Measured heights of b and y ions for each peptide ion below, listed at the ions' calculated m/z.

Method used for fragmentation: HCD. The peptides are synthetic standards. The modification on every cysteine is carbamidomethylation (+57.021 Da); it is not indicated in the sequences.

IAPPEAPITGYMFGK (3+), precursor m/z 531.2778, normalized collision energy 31
147.11:999 <y1>
185.13:777 <b2>
204.13:611 <y2>
241.63:111 <y4++>
351.20:721 <y3>
482.24:777 <y4>
579.31:166 <b6>
645.31:500 <y5>
655.83:333 <y12++>
676.37:278 <b7>
702.33:444 <y6>
704.35:999 <y13++>
803.38:555 <y7>
1013.51:278 <y9>
1084.55:222 <y10>

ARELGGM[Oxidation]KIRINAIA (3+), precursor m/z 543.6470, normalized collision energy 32
203.14:60 <y2>
366.18:10 <b7++>
470.27:20 <b4>
527.29:10 <b5>
564.82:20 <b10++>
584.32:40 <b6>
621.36:20 <b11++>
657.40:20 <y6>
678.38:150 <b12++>
713.90:999 <b13++>
731.35:20 <b7>
770.44:100 <b14++>

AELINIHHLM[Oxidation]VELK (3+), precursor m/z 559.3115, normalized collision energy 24
147.11:26 <y1>
201.09:519 <b2>
260.20:104 <y2>
314.17:182 <b3>
427.26:26 <b4>
443.25:26 <y7++>
511.78:78 <y8++>
568.32:65 <y9++>
625.34:389 <y10++>
681.88:545 <y11++>
708.87:104 <b12++>
738.42:999 <y12++>
748.43:13 <y6>
765.41:13 <b13++>
802.95:78 <y13++>
885.49:26 <y7>

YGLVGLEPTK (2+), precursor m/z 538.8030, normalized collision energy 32
147.11:60 <y1>
221.09:519 <b2>
248.16:40 <y2>
334.18:460 <b3>
345.21:819 <y3>
372.22:20 <y7++>
433.24:20 <b4>
474.26:90 <y4>
587.34:70 <y5>
644.36:999 <y6>
743.43:599 <y7>
856.51:130 <y8>
913.54:290 <y9>

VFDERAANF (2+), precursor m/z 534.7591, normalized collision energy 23
166.09:200 <y1>
247.14:360 <b2>
280.13:160 <y2>
351.17:20 <y3>
362.17:60 <b3>
395.20:10 <b7++>
422.20:20 <y4>
452.22:200 <b8++>
485.22:100 <y8++>
491.21:10 <b4>
578.30:50 <y5>
647.31:40 <b5>
707.35:110 <y6>
718.35:50 <b6>
789.39:240 <b7>
822.37:999 <y7>
903.43:240 <b8>
969.44:250 <y8>

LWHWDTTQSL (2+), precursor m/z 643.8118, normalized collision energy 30
110.07:120 <imm(H)>
132.10:340 <y1>
219.13:999 <y2>
300.17:40 <b2>
347.19:70 <y3>
437.23:370 <b3>
534.75:70 <b8++>
578.26:70 <b9++>
623.31:60 <b4>
738.34:200 <b5>
839.38:180 <b6>
940.43:160 <b7>
1068.49:230 <b8>
1155.52:90 <b9>

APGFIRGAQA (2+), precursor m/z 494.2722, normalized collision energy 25
169.10:100 <b2>
218.11:30 <y2>
226.12:40 <b3>
373.19:40 <b4>
385.72:10 <b8++>
410.23:10 <y8++>
449.75:220 <b9++>
458.75:999 <y9++>
486.27:50 <b5>
502.27:50 <y5>
615.36:140 <y6>
642.37:20 <b6>
699.39:20 <b7>
762.43:50 <y7>
770.43:70 <b8>
819.45:380 <y8>
916.50:40 <y9>

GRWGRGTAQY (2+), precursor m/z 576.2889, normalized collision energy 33
182.08:512 <y1>
214.13:384 <b2>
307.17:218 <b5++>
310.14:166 <y2>
335.68:90 <b6++>
386.20:115 <b7++>
400.21:77 <b3>
421.72:371 <b8++>
457.23:51 <b4>
485.75:807 <b9++>
547.78:102 <y9++>
613.33:90 <b5>
752.37:269 <y7>
842.44:102 <b8>
938.45:999 <y8>

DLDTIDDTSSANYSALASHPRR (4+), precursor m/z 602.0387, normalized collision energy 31
175.12:250 <y1>
229.12:579 <b2>
344.15:230 <b3>
362.20:70 <y6++>
418.75:110 <y7++>
445.19:350 <b4>
454.26:160 <y8++>
497.78:789 <y9++>
539.94:40 <y15+++>
558.28:120 <b5>
579.31:529 <y10++>
636.33:999 <y11++>
671.85:619 <y12++>
715.37:799 <y13++>
723.40:40 <y6>
758.88:679 <y14++>
809.41:380 <y15++>
866.92:330 <y16++>
924.44:500 <y17++>
980.98:100 <y18++>

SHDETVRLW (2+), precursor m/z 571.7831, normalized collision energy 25
205.10:50 <y1>
225.10:709 <b2>
318.18:30 <y2>
340.13:160 <b3>
413.20:80 <b7++>
469.17:70 <b4>
469.74:190 <b8++>
474.28:40 <y3>
528.27:310 <y8++>
570.22:30 <b5>
573.35:60 <y4>
669.28:20 <b6>
674.40:140 <y5>
803.44:220 <y6>
825.38:40 <b7>
918.47:999 <y7>
938.47:40 <b8>